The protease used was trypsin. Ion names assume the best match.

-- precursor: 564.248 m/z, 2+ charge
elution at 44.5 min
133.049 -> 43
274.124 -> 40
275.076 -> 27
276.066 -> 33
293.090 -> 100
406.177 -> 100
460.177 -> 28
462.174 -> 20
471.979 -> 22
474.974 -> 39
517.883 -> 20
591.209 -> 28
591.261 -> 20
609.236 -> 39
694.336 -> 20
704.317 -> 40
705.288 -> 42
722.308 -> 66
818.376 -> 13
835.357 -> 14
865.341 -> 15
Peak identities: 293.090 y2 | 406.177 y3 | 609.236 b5 | 722.308 b6 | 276.066 y2-17 | 460.177 b4-18 | 704.317 b6-18 | 705.288 b6-17 | 818.376 b7-17 | 274.124 internal LC(+57.02)
Best match: FDNTMILC(+57.02)N, 90%
Mods: carbamidomethylation on C8; Elemental formula: C47H74N12O16S2; Theoretical neutral mass: 1126.4787 Da; Share of listed intensity explained: 65%; Bonds covered: 3 of 8; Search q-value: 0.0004; Stretches of unproven order: F1-M5, C8-N9